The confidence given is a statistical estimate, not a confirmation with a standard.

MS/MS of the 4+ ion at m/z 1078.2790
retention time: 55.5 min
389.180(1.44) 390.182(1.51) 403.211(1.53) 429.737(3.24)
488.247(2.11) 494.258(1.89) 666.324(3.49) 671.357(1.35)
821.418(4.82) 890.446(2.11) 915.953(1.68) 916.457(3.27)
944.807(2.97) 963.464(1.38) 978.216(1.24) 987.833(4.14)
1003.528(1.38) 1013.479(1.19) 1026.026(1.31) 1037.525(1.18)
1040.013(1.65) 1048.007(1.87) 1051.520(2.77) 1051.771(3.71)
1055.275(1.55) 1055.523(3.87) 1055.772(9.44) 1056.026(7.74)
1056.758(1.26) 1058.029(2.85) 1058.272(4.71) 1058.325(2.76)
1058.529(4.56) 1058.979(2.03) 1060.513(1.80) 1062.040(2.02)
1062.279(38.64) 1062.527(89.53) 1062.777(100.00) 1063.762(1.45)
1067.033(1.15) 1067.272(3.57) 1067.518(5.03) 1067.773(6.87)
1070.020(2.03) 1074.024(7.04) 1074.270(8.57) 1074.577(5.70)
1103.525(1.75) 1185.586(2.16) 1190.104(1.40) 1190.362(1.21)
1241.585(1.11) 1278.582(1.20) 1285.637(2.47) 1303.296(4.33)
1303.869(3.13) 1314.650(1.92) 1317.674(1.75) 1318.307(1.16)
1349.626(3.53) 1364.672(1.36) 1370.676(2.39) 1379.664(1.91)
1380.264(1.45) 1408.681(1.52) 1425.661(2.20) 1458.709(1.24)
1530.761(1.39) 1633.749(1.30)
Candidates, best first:
- M[Oxidation]VRPGYGLLAC[Carbamidomethyl]DESTGTVGTRLESIGLENTEENRQVWR: fairly high, 90%
Calculated monoisotopic mass: 4309.0856 Da
Intensity explained: 71%
Backbone bonds with an ion: 11 of 37
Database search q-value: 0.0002
Source protein: Fructose-bisphosphate aldolase (FbaC5, B7GE67)
Location: 60-97
Measured neutral mass: 4309.087 Da
Assignments:
| m/z | ion |
|---|---|
| 403.211 | b3 |
| 429.737 | y6(2+) |
| 494.258 | y7(2+) |
| 666.324 | y10(2+) |
| 890.446 | b8 |
| 915.953 | y15(2+) |
| 916.457 | y15(2+) 13C |
| 944.807 | y25(3+) |
| 987.833 | y26(3+) |
| 1003.528 | b9 |
| 1062.279 | prec-CH4SO(4+) |
| 1062.527 | prec-CH4SO(4+) 13C |
| 1062.777 | prec-CH4SO(4+) 13C2 |
| 1074.024 | prec-NH3(4+) |
| 1074.270 | prec-NH3(4+) 13C |
| 1074.577 | b10 |
| 1185.586 | y20-NH3(2+) |
| 1241.585 | b34(3+) |
| 1285.637 | y22-NH3(2+) |
| 1303.296 | y35(3+) |
| 1349.626 | b12 |
| 1364.672 | y24-NH3(2+) |

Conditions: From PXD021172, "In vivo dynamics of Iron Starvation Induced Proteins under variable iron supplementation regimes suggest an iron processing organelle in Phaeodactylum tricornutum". The specimen is from Phaeodactylum tricornutum. Sample details: material: cells. For digestion, trypsin was used. Which instrument? Q Exactive Plus.